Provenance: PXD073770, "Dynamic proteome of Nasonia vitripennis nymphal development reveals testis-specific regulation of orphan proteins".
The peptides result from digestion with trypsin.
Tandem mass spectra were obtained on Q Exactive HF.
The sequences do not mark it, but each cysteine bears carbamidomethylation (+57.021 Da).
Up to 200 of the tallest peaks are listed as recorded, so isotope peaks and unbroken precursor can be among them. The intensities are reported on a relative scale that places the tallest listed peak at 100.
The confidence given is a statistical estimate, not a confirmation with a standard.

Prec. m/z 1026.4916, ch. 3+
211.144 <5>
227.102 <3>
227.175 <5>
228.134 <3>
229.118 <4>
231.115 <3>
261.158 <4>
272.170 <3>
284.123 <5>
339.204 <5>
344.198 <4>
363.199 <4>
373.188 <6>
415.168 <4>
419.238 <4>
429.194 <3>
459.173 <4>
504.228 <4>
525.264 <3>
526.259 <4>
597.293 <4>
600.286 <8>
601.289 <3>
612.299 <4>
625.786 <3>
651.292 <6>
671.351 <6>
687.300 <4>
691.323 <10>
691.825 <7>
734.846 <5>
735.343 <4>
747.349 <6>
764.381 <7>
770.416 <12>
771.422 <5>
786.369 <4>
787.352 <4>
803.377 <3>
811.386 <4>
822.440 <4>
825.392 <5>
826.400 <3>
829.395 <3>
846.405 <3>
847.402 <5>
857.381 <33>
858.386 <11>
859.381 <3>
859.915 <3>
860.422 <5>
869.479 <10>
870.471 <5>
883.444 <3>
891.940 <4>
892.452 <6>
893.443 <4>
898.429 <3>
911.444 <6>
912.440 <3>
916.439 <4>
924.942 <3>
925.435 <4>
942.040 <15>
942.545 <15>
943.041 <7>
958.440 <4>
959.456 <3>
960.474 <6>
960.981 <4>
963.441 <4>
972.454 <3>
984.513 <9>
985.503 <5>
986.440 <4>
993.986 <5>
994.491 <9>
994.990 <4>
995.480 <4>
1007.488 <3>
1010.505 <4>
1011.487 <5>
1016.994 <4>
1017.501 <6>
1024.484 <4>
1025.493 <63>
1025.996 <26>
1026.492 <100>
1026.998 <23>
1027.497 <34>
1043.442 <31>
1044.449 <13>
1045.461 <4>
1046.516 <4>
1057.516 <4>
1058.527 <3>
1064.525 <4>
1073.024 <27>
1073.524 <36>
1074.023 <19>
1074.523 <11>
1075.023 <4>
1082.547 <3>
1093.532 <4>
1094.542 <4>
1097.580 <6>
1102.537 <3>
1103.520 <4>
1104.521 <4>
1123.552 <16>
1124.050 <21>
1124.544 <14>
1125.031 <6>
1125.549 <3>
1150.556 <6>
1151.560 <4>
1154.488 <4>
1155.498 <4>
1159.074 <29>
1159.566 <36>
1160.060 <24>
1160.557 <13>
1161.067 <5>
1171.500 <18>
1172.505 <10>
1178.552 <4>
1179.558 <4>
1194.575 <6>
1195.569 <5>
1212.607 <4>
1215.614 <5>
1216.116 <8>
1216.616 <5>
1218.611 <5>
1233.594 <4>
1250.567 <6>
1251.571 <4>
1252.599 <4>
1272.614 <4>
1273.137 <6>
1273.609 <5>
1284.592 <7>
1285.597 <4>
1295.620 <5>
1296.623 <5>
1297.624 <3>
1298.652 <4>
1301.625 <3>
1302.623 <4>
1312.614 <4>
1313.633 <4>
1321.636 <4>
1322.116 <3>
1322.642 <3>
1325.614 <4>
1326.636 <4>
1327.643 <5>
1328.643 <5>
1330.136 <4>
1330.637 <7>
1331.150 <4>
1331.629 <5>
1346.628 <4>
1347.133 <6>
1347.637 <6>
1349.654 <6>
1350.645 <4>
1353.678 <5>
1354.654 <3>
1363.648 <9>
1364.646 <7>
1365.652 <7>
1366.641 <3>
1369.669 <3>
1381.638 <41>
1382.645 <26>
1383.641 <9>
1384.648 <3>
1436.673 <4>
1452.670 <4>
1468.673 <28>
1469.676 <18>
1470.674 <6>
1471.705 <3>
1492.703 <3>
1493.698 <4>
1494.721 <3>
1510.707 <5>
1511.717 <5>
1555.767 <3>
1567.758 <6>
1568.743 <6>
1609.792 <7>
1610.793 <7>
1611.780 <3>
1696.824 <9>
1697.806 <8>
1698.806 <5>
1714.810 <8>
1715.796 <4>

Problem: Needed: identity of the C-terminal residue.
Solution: R = arginine.

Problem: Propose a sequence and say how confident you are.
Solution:
  GKPEGMPFQMFIFVSPIQGEP(ox)M(ox)AYTSR (confidence 90%)

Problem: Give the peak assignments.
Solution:
- int PI, 211.144
- int PE, 227.102
- int FI, 261.158
- int PEG, 284.123
- int PIQ, 339.204
- y3, 363.199
- int PFQ, 373.188
- int PEGM, 415.168
- y7²⁺, 429.194
- int MPFQ, 504.228
- int PIQGE, 525.264
- y4, 526.259
- y5, 597.293
- b6, 600.286
- b6 iso1, 601.289
- b11²⁺, 625.786
- int PFQMF, 651.292
- y12²⁺, 691.323
- y12²⁺ iso1, 691.825
- y13²⁺, 734.846
- y13²⁺ iso1, 735.343
- b13-NH3²⁺, 747.349
- int PFQMFI, 764.381
- y7, 857.381
- y7 iso1, 858.386
- y7 iso2, 859.381
- b9, 972.454
- y8, 986.440
- y26³⁺, 1007.488
- p³⁺, 1026.492
- y9, 1043.442
- y9 iso1, 1044.449
- y9 iso2, 1045.461
- b19²⁺, 1046.516
- b20-NH3²⁺, 1102.537
- b10, 1103.520
- b10 iso1, 1104.521
- y10-NH3, 1154.488
- y10-NH3 iso1, 1155.498
- b21-NH3²⁺, 1159.074
- b21-NH3²⁺ iso1, 1159.566
- b21-NH3²⁺ iso2, 1160.060
- b21-NH3²⁺ iso3, 1160.557
- y10, 1171.500
- y10 iso1, 1172.505
- b11, 1250.567
- b11 iso1, 1251.571
- y11, 1284.592
- y11 iso1, 1285.597
- b12-NH3, 1346.628
- b12-NH3 iso1, 1347.637
- b12, 1363.648
- b12 iso1, 1364.646
- b12 iso2, 1365.652
- y12, 1381.638
- y12 iso1, 1382.645
- y12 iso2, 1383.641
- y12 iso3, 1384.648
- y13, 1468.673
- y13 iso1, 1469.676
- y13 iso2, 1470.674
- b13-H2O, 1492.703
- b13-NH3, 1493.698
- b13, 1510.707
- b13 iso1, 1511.717
- y14, 1567.758
- b14, 1609.792
- b14 iso1, 1610.793
- b15, 1696.824
- y15-NH3, 1697.806
- y15-NH3 iso1, 1698.806
- y15, 1714.810